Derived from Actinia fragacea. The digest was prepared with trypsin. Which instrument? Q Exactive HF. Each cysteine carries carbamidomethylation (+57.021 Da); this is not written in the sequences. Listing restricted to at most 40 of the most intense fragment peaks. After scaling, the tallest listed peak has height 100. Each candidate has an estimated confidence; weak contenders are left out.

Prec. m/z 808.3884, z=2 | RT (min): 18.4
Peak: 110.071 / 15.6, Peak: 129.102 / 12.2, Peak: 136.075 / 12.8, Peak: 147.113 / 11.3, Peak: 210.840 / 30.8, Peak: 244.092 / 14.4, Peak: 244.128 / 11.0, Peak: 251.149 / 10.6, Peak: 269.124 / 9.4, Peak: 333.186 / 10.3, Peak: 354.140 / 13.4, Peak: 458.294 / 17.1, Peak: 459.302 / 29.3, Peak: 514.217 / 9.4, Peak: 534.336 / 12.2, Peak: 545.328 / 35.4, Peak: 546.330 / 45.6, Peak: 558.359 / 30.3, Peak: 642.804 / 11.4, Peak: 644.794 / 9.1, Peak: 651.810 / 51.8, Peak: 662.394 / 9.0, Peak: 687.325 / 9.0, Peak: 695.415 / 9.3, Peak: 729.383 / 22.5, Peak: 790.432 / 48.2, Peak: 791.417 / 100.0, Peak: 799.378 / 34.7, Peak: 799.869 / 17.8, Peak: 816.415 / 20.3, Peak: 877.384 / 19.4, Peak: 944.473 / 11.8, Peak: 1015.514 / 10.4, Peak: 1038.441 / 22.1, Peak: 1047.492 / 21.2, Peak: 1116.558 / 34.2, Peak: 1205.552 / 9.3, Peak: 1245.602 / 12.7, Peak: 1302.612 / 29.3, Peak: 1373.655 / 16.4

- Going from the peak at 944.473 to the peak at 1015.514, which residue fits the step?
  A gap of 71.041 fits alanine (A), residue mass 71.037.

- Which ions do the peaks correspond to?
  m/z 333.186: y_3
m/z 354.140: b_4-NH3
m/z 687.325: y_14^2
m/z 729.383: y_7
m/z 799.378: p-H2O^2
m/z 799.869: p-NH3^2
m/z 816.415: y_8
m/z 944.473: y_9
m/z 1015.514: y_10
m/z 1038.441: b_11-NH3
m/z 1116.558: y_11
m/z 1245.602: y_12
m/z 1373.655: y_14

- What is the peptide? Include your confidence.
  - QNGAETAQSPAEVASR - 99%

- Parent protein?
  3-hydroxyisobutyrate dehydrogenase (LOC116288581, A0A6P8H7F7, Actinia tenebrosa), residues 73 to 88.

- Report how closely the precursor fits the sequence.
  Taking 808.3872 as the calculated m/z, the error equals +1.5 ppm.

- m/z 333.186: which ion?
  m/z 333.186 is assigned as y_3, that is, the last 3 residues (ASR), charge 1+.

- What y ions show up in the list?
  y3, y7, y8, y9, y10, y11, y12 and y14.